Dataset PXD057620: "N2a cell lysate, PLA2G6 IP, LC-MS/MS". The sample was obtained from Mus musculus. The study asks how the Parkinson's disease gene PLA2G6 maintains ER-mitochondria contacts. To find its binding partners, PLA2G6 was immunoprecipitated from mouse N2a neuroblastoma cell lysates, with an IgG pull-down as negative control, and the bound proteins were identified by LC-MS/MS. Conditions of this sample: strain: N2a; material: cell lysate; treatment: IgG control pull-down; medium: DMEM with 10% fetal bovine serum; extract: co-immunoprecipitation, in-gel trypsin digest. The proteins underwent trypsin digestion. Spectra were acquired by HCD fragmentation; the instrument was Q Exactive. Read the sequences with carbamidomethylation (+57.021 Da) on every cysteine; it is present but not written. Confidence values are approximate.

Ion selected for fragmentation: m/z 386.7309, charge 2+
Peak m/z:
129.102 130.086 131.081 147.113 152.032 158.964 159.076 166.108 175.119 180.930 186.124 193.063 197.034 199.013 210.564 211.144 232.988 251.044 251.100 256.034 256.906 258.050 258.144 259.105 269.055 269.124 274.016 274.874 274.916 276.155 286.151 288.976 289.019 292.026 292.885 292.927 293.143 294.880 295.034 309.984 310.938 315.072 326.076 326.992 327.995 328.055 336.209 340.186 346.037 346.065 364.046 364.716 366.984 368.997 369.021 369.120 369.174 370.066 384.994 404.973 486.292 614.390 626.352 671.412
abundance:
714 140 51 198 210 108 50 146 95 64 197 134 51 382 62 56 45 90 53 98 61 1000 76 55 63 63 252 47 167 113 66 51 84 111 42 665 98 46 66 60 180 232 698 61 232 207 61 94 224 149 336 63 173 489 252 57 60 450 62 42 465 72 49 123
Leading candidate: TGKPLEK (90%)
Mods: none; Chemical formula: C34H61N9O11; Matched intensity: 19%; Cleavages seen: 5 of 6; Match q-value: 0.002; Neutral mass: 771.447 Da; Order taken from the database: P4-L5
Fragment annotation: 147.113 y1; 276.155 y2; 486.292 y4; 614.390 y5; 671.412 y6; 336.209 y6++; 159.076 b2; 626.352 b6; 129.102 y1-H2O; 130.086 y1-NH3; 258.144 y2-H2O; 131.081 a2